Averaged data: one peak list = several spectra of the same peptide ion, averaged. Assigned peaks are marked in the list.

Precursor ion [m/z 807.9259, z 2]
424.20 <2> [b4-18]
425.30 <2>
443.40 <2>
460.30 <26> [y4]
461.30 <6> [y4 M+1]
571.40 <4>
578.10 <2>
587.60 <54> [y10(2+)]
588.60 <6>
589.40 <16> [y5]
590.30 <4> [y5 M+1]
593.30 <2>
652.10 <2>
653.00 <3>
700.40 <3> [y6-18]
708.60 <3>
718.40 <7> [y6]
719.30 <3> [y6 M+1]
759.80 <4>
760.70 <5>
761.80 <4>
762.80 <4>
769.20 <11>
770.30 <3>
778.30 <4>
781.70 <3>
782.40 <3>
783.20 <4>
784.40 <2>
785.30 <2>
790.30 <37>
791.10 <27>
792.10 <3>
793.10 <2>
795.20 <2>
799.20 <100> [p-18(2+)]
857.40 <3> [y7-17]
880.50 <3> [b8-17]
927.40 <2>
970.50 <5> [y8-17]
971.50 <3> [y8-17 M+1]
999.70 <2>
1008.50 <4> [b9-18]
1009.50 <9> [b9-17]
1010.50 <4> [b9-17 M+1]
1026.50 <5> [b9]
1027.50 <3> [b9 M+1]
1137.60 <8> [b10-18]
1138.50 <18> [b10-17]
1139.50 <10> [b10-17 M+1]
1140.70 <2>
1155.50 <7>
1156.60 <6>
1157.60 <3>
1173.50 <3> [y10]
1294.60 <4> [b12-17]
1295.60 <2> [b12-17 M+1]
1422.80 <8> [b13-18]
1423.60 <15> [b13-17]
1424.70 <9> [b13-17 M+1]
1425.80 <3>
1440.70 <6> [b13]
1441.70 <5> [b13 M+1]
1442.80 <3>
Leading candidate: QAIESVIREEGVER [very strong, 99%]
Protein: Pyruvate dehydrogenase E1 component (aceE, P0AFG8)
Protein positions: 19-32
Order not shown by the fragments: Q1-E4, S5-R8, G11-E13

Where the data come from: Derived from Escherichia coli. Fragmentation | CID. MS2 resolution: low (0.5 m/z tolerance).